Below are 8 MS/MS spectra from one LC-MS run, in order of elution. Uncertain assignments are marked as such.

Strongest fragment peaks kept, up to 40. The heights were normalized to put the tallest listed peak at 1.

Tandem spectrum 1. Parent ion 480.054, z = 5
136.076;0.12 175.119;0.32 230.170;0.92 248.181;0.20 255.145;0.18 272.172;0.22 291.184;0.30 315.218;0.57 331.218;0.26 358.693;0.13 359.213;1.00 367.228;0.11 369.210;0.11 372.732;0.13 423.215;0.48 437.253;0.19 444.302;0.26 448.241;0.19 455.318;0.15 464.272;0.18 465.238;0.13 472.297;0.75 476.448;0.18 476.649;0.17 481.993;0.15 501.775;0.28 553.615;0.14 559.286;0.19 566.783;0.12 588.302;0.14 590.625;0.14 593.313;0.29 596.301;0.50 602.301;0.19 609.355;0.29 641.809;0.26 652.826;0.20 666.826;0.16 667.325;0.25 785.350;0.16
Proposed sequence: [+229.1629]-EIHQQRQEDEEDK[+229.1629]PR via the M+1 peak
Est. probability: 99%
Ions assigned: [(175.119, "y1 +R"), (272.172, "y2 +P"), (315.218, "y3^2+ +K[+229.1629]"), (372.732, "y4^2+ +D"), (437.253, "y5^2+ +E"), (501.775, "y6^2+ +E"), (559.286, "y7^2+ +D"), (553.615, "y11^3+"), (596.301, "y12^3+ +Q"), (359.213, "b1 +[+229.1629]-E"), (472.297, "b2 +I"), (609.355, "b3 +H"), (369.210, "b4^2+ +Q"), (465.238, "b9^3+"), (255.145, "y2-NH3"), (331.218, "a1"), (444.302, "a2"), (476.448, "prec-NH3^5+"), (455.318, "internal K[+229.1629]P"), (230.170, "tag ion"), (476.649, "prec-NH3^5+ isotope")]

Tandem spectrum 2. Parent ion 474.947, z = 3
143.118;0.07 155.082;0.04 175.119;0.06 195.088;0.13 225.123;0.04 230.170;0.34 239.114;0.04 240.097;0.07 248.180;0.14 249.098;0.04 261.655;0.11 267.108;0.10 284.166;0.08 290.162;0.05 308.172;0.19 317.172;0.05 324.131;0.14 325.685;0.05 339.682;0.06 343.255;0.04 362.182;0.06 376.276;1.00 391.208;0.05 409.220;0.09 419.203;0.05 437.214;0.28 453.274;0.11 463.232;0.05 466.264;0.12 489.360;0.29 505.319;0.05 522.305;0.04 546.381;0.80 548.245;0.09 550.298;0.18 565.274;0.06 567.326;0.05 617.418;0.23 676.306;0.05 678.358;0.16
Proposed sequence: LGHELQQAGLK[+229.1629]
Est. probability: 99%
Ions assigned: [(376.276, "y1 +K[+229.1629]"), (489.360, "y2 +L"), (546.381, "y3 +G"), (617.418, "y4 +A"), (308.172, "b3 +LGH"), (437.214, "b4 +E"), (550.298, "b5 +L"), (678.358, "b6 +Q"), (339.682, "b6^2+"), (290.162, "b3-H2O"), (419.203, "b4-H2O"), (143.118, "a2"), (409.220, "a4"), (522.305, "a5"), (195.088, "internal GH"), (239.114, "internal HE-CO"), (249.098, "internal HE-H2O"), (267.108, "internal HE"), (324.131, "internal GHE"), (230.170, "tag ion")]

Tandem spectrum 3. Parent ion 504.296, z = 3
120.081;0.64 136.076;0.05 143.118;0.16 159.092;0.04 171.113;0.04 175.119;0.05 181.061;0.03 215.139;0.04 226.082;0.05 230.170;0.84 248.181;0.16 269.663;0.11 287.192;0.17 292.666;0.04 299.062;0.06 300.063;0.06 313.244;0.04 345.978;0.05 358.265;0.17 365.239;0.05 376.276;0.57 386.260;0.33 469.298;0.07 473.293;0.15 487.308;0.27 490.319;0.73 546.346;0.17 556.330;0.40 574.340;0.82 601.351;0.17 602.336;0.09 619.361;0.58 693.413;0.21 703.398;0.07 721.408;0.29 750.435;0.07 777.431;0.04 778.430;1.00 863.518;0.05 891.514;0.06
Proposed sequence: [+229.1629]-GVTSFGLENK[+229.1629] via the M+1 peak
Est. probability: 99%
Ions assigned: [(376.276, "y1 +K[+229.1629]"), (490.319, "y2 +N"), (619.361, "y3 +E"), (287.192, "b1 +[+229.1629]-G"), (386.260, "b2 +V"), (487.308, "b3 +T"), (574.340, "b4 +S"), (721.408, "b5 +F"), (778.430, "b6 +G"), (891.514, "b7 +L"), (473.293, "y2-NH3"), (601.351, "y3-H2O"), (602.336, "y3-NH3"), (469.298, "b3-H2O"), (556.330, "b4-H2O"), (703.398, "b5-H2O"), (358.265, "a2"), (546.346, "a4"), (693.413, "a5"), (750.435, "a6"), (863.518, "a7"), (143.118, "internal GL-CO"), (171.113, "internal GL"), (120.081, "immonium F"), (230.170, "tag ion")]

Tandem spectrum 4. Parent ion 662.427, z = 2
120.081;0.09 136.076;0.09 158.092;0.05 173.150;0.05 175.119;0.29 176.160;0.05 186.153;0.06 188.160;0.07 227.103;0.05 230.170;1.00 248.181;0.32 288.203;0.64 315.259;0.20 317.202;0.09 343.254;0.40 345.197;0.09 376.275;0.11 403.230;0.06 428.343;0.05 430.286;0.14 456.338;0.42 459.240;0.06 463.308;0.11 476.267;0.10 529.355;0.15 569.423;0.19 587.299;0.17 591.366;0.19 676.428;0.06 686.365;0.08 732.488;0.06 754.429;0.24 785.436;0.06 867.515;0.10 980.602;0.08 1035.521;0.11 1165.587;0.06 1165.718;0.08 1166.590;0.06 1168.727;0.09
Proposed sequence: [+229.1629]-LLLYSQK[+229.1629] via the M+1 peak
Est. probability: 98%
Ions assigned: [(376.275, "y1 +K[+229.1629]"), (591.366, "y3 +SQ"), (754.429, "y4 +Y"), (867.515, "y5 +L"), (980.602, "y6 +L"), (343.254, "b1 +[+229.1629]-L"), (456.338, "b2 +L"), (569.423, "b3 +L"), (732.488, "b4 +Y"), (315.259, "a1"), (428.343, "a2"), (136.076, "immonium Y"), (230.170, "tag ion")]

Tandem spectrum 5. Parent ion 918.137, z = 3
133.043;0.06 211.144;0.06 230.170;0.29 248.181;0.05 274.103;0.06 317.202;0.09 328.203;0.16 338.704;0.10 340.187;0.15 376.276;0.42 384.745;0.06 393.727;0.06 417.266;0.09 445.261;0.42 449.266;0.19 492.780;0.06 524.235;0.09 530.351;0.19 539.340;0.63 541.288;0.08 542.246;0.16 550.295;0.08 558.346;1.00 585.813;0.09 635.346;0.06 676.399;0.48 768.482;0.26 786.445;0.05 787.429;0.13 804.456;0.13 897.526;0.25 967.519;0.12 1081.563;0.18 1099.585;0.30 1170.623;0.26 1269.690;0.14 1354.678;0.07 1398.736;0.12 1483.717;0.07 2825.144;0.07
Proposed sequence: [+229.1629]-SQLPLESDAVEC[+57.0215]LNYQHYK[+229.1629]
Est. probability: 99%
Ions assigned: [(376.276, "y1 +K[+229.1629]"), (539.340, "y2 +Y"), (676.399, "y3 +H"), (338.704, "y3^2+"), (804.456, "y4 +Q"), (967.519, "y5 +Y"), (1081.563, "y6 +N"), (541.288, "y6^2+"), (1354.678, "y8 +C[+57.0215]L"), (1483.717, "y9 +E"), (317.202, "b1 +[+229.1629]-S"), (445.261, "b2 +Q"), (558.346, "b3 +L"), (768.482, "b5 +PL"), (897.526, "b6 +E"), (1099.585, "b8 +SD"), (1170.623, "b9 +A"), (1269.690, "b10 +V"), (1398.736, "b11 +E"), (786.445, "y4-H2O"), (787.429, "y4-NH3"), (417.266, "a2"), (530.351, "a3"), (211.144, "internal LP"), (274.103, "internal SDA"), (340.187, "internal PLE"), (542.246, "internal PLESD"), (133.043, "immonium C(cam)"), (230.170, "tag ion")]

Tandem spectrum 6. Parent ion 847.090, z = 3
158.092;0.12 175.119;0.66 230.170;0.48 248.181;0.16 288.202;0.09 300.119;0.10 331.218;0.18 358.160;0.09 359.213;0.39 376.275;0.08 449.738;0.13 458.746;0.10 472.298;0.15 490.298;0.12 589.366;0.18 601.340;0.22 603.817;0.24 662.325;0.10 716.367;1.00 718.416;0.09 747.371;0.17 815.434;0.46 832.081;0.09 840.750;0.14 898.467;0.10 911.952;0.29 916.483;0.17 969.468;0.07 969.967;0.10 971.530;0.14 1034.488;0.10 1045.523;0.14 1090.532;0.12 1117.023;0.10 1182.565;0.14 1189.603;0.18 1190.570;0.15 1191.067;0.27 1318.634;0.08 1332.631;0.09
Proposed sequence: [+229.1629]-ELEDVTESAESMNREVTTLR via the M+1 peak
Est. probability: 99%
Ions assigned: [(175.119, "y1 +R"), (288.202, "y2 +L"), (490.298, "y4 +TT"), (589.366, "y5 +V"), (718.416, "y6 +E"), (603.817, "y10^2+"), (747.371, "y13^2+ +SAE"), (911.952, "y16^2+ +VTE"), (969.468, "y17^2+ +D"), (1090.532, "y19^2+ +LE"), (359.213, "b1 +[+229.1629]-E"), (472.298, "b2 +L"), (601.340, "b3 +E"), (716.367, "b4 +D"), (815.434, "b5 +V"), (916.483, "b6 +T"), (1045.523, "b7 +E"), (1332.631, "b10 +SAE"), (1182.565, "b19^2+"), (158.092, "y1-NH3"), (971.530, "y8-NH3"), (1189.603, "y10-NH3"), (1318.634, "y11-NH3"), (898.467, "b6-H2O"), (1117.023, "b18-H2O^2+"), (331.218, "a1"), (840.750, "prec-H2O^3+"), (358.160, "internal LED"), (230.170, "tag ion"), (969.967, "y17^2+ isotope")]

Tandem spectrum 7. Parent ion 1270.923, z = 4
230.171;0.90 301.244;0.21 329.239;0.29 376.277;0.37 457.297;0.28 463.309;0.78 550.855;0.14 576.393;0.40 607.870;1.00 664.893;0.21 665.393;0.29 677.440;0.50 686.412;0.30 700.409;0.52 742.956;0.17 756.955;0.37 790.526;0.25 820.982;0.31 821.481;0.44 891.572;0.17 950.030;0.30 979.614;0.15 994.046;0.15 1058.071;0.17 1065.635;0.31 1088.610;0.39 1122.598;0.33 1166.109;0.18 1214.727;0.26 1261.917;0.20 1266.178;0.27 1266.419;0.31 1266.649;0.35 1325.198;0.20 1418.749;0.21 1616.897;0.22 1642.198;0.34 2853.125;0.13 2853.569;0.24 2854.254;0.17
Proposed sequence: [+229.1629]-VQWK[+229.1629]VDNALQSGNSQ[+0.9840]ESVTEQDSK[+229.1629]DSTYSLSSTLTLSK[+229.1629] via the M+2 peak
Est. probability: 40%
Runners-up: [+229.1629]-VQWK[+229.1629]VDNALQSGN[+0.9840]SQESVTEQDSK[+229.1629]DSTYSLSSTLTLSK[+229.1629] via the M+2 peak, probability 35%; [+229.1629]-VQWK[+229.1629]VDNALQ[+0.9840]SGNSQESVTEQDSK[+229.1629]DSTYSLSSTLTLSK[+229.1629] via the M+2 peak, probability 5%
Ions assigned (first sequence): [(376.277, "y1 +K[+229.1629]"), (463.309, "y2 +S"), (576.393, "y3 +L"), (677.440, "y4 +T"), (790.526, "y5 +L"), (891.572, "y6 +T"), (1065.635, "y8 +SS"), (1616.897, "y13"), (1088.610, "y16^2+ +SK[+229.1629]D"), (1325.198, "y20^2+"), (329.239, "b1 +[+229.1629]-V"), (457.297, "b2 +Q"), (1214.727, "b6"), (607.870, "b6^2+"), (664.893, "b7^2+ +N"), (700.409, "b8^2+ +A"), (756.955, "b9^2+ +L"), (820.982, "b10^2+ +Q"), (950.030, "b13^2+ +SGN"), (1058.071, "b15^2+ +SQ[+0.9840]"), (1122.598, "b16^2+ +E"), (1166.109, "b17^2+ +S"), (1266.178, "b19^2+ +VT"), (301.244, "a1"), (230.171, "tag ion"), (665.393, "b7^2+ isotope"), (821.481, "b10^2+ isotope")]

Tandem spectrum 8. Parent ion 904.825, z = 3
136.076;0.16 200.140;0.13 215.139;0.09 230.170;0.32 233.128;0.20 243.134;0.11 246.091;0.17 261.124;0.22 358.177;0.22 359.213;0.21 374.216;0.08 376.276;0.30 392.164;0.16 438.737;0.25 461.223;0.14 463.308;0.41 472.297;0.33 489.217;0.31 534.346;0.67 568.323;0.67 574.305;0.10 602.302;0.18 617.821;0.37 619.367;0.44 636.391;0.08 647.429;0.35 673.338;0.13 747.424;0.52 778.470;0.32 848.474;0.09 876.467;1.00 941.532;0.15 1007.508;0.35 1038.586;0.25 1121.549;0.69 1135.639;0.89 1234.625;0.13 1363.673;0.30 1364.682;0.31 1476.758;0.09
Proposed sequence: [+229.1629]-ELFQEMNIELVPPYMIASK[+229.1629] via the M+2 peak
Est. probability: 99%
Ions assigned: [(376.276, "y1 +K[+229.1629]"), (463.308, "y2 +S"), (534.346, "y3 +A"), (647.429, "y4 +I"), (778.470, "y5 +M"), (941.532, "y6 +Y"), (1038.586, "y7 +P"), (1135.639, "y8 +P"), (568.323, "y8^2+"), (359.213, "b1 +[+229.1629]-E"), (472.297, "b2 +L"), (619.367, "b3 +F"), (747.424, "b4 +Q"), (876.467, "b5 +E"), (1007.508, "b6 +M"), (1121.549, "b7 +N"), (1234.625, "b8 +I"), (1363.673, "b9 +E"), (1476.758, "b10 +L"), (848.474, "a5"), (215.139, "internal IE-CO"), (233.128, "internal PY-CO"), (243.134, "internal IE"), (246.091, "internal MN"), (261.124, "internal PY"), (358.177, "internal PPY"), (392.164, "internal PYM"), (489.217, "internal PPYM"), (602.302, "internal PPYMI"), (673.338, "internal PPYMIA"), (136.076, "immonium Y"), (230.170, "tag ion"), (1364.682, "b9 isotope")]

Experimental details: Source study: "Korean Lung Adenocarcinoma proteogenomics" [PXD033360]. The specimen is from Homo sapiens. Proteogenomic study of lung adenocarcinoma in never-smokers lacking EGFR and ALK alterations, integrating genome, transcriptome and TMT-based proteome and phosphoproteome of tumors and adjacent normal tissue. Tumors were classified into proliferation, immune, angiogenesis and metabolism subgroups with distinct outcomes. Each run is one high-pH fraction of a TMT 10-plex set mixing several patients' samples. Recorded for this sample: material: lung tissue; clinical group: never-smoker lung adenocarcinoma without EGFR or ALK alteration; extract: tryptic peptides, high-pH reversed-phase fraction, global proteome; fraction: 9. Digested with trypsin. Which instrument and fragmentation? Q Exactive and HCD.